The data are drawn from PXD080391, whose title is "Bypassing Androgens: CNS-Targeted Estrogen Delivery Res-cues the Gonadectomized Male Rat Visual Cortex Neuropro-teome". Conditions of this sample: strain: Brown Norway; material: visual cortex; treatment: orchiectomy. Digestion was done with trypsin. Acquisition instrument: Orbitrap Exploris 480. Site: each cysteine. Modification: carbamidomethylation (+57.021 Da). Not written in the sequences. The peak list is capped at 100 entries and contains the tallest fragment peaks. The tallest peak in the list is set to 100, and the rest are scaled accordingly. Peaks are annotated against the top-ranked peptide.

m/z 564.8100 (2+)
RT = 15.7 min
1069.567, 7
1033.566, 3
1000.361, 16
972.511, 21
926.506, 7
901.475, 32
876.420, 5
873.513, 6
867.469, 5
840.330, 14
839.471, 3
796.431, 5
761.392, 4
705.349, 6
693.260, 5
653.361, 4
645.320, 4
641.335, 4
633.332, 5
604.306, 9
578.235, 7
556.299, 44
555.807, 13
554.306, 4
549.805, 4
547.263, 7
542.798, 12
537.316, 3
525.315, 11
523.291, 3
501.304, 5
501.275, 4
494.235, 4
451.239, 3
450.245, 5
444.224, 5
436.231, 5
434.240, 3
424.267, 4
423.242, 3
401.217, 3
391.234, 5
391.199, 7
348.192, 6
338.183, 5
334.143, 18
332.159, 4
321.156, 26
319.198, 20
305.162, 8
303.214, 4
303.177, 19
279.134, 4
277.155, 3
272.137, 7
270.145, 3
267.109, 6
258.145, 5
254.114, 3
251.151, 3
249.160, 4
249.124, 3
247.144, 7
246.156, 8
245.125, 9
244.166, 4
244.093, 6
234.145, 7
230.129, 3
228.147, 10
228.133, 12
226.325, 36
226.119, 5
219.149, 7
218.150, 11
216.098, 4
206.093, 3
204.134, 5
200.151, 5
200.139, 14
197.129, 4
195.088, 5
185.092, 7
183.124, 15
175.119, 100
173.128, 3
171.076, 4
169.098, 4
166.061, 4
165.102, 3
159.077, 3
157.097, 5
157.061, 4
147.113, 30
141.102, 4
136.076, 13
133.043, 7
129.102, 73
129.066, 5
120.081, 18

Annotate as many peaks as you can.
175.119 [y1] | 604.306 [y6] | 705.349 [y7] | 901.475 [y9] | 451.239 [y9^2+] | 972.511 [y10] | 228.147 [b2] | 424.267 [b4] | 525.315 [b5] | 796.431 [b8] | 867.469 [b9] | 434.240 [b9^2+] | 245.125 [y2-NH3] | 303.177 [b6-NH3^2+] | 200.151 [a2] | 839.471 [a9] | 555.807 [precursor-H2O^2+] | 556.299 [precursor-NH3^2+]

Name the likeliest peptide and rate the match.
* RAPVTPSSASR 99%

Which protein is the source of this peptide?
Disco-interacting protein 2 homolog C (Dip2c, D3ZZB0), residues 119 to 129.

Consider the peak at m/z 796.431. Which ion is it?
Identity of m/z 796.431: b8 - the first 8 residues (RAPVTPSS), charge 1+.

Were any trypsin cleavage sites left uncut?
1: after R1.